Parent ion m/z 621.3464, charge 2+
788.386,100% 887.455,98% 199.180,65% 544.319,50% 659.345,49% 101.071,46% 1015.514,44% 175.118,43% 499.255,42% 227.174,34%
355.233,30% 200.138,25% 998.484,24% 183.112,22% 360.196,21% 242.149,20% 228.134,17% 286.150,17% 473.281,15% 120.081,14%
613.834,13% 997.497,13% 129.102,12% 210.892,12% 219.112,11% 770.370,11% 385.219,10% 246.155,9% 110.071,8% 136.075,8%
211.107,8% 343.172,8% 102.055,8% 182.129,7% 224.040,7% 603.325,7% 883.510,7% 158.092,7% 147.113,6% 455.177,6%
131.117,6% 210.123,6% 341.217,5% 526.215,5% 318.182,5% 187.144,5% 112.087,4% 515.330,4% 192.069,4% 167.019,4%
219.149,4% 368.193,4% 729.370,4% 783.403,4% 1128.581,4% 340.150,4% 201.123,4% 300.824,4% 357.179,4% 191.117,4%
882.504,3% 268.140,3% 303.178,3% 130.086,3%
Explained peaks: 175.118 = y1, 246.155 = y2, 360.196 = y3, 473.281 = y4, 544.319 = y5, 659.345 = y6, 788.386 = y7, 887.455 = y8, 1015.514 = y9, 227.174 = b2, 355.233 = b3, 158.092 = y1-NH3, 343.172 = y3-NH3, 770.370 = y7-H2O, 997.497 = y9-H2O, 998.484 = y9-NH3, 499.255 = y9-H2O++, 199.180 = a2, 200.138 = int QV-CO, 228.134 = int QV, 242.149 = int LQ, 341.217 = int LQV, 101.071 = Q immonium, 102.055 = E immonium, 112.087 = R-NH3 immonium
Potential peptides:
1) LLQVEDAINAR | 0.99
PTMs: none
Elemental formula: C53H92N16O18
Calculated mass: 1240.6776 Da
Mass error: +0.6 ppm
Explained intensity: 75%
Measured neutral mass: 1240.678 Da

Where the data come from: Proteins were proteolysed with trypsin. MS instrument: Q Exactive HF.